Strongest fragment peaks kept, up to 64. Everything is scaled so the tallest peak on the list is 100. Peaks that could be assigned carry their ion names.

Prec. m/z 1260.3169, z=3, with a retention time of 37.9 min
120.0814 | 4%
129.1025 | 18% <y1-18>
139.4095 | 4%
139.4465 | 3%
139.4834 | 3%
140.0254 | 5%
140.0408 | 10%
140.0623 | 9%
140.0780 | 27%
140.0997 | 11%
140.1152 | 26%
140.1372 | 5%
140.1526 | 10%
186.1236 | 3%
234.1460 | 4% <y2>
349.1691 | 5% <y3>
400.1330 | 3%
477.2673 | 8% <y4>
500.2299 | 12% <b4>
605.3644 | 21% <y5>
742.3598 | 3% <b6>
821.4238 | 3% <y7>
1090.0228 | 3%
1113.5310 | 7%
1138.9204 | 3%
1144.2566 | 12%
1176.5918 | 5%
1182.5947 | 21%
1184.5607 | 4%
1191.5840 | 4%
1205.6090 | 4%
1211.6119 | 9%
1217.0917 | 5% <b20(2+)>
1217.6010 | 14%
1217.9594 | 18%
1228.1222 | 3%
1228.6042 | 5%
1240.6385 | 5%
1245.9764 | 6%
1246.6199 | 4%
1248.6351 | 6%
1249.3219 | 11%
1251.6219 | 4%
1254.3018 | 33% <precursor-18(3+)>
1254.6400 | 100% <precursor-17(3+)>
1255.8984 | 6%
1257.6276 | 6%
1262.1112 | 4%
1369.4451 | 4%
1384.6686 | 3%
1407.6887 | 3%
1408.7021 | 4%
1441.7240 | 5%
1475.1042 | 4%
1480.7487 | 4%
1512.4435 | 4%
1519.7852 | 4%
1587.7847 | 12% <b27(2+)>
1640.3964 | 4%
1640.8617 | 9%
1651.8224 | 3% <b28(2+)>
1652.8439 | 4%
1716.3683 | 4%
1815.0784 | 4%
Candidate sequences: {"RPMDIEWSIENGEIYMLQARPITTLTDKKDSK": "probable"}
Mass error: +5.8 ppm
Share of listed intensity explained: 40%
From protein: Phosphoenolpyruvate synthase (ppsA, Q6LY97)
Species: Methanococcus maripaludis
Residues the ladder does not order: R1-D4, I5-E6, W7-R20, P21-L25, T26-D27, S31-K32

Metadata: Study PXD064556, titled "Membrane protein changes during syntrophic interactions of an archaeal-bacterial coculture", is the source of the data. The study's record names Nitratidesulfovibrio vulgaris str. Hildenborough and Methanococcus maripaludis S2. Experimental condition: treatment: monoculture; material: whole cells; medium: CCMA medium, anaerobic, 37 °C; time: stationary phase. The protease here was trypsin. Instrument and fragmentation method: Orbitrap Exploris 480, HCD.